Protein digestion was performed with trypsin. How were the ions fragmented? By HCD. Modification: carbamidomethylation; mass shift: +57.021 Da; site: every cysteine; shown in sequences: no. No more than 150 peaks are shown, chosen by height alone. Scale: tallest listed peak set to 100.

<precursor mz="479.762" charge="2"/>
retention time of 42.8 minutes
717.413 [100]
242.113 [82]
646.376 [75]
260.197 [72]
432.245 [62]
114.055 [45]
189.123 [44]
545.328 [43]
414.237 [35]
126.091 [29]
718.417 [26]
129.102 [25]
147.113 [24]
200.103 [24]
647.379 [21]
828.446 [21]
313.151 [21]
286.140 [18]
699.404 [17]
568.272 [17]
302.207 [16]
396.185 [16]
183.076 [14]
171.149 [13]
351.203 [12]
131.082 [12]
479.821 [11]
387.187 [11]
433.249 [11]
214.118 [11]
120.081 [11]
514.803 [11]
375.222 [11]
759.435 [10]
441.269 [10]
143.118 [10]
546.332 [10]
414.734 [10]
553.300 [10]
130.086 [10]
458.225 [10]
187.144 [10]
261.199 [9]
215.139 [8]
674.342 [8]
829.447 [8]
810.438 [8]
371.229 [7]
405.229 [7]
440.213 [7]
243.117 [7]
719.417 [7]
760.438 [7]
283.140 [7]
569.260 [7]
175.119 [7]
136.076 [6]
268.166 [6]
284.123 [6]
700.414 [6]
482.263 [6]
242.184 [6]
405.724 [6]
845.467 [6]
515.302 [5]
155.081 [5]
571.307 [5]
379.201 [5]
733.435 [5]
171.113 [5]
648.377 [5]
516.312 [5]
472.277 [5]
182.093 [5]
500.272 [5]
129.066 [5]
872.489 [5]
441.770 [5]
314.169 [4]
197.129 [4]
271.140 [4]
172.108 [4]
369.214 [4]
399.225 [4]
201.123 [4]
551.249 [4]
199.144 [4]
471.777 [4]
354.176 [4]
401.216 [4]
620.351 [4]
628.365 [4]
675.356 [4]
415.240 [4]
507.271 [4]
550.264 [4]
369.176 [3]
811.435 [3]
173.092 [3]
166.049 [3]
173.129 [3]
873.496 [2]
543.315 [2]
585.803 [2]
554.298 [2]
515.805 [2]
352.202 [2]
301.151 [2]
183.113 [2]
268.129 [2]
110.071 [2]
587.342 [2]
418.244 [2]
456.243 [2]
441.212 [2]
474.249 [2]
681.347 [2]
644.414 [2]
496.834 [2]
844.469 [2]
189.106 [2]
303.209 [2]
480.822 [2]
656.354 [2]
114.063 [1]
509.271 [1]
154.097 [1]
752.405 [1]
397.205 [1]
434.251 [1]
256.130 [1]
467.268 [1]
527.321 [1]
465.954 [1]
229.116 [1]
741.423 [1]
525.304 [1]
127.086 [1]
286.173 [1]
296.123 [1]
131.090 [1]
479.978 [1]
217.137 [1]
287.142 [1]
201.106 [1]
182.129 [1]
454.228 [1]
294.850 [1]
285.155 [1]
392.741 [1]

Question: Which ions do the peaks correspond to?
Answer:
- y1 +K, 147.113
- y2 +L, 260.197
- y3 +D, 375.222
- y4 +G, 432.245
- y5 +L, 545.328
- y6 +T, 646.376
- y7 +A, 717.413
- y8 +Q, 845.467
- b1 +(+42.01)-A, 114.055
- b2 +Q, 242.113
- b3 +A, 313.151
- y1-H2O, 129.102
- y1-NH3, 130.086
- y2-H2O, 242.184
- y4-H2O, 414.237
- y5-H2O, 527.321
- y6-H2O, 628.365
- y7-H2O, 699.404
- y8-NH3, 828.446
- b3-NH3, 296.123
- b4-H2O, 396.185
- b5-H2O, 509.271
- a2, 214.118
- a3, 285.155
- int. LG-CO, 143.118
- int. AT-H2O, 155.081
- int. LG, 171.113
- int. QA-CO, 172.108
- int. AT, 173.092
- int. TL-CO, 187.144
- int. TL-H2O, 197.129
- int. QA, 200.103
- int. DL-CO, 201.123
- int. TL, 215.139
- int. DL, 229.116
- int. ATL-H2O, 268.166
- int. QAT-H2O, 283.140
- int. LGD, 286.140
- int. ATL, 286.173
- int. QAT, 301.151
- int. TLGD, 387.187
- int. LGDL, 399.225
- y1-NH3+i, 131.090
- int. QA+i, 201.106
- b2+i, 243.117
- y2+i, 261.199
- int. LGD+i, 287.142
- y4-H2O+i, 415.240
- y4+i, 433.249
- y4+2i, 434.251
- y5+i, 546.332
- y6+i, 647.379
- y6+2i, 648.377
- y7+i, 718.417
- y7+2i, 719.417
- y8-NH3+i, 829.447

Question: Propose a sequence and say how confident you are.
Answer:
1. (+42.01)-AQATLGDLK (confident)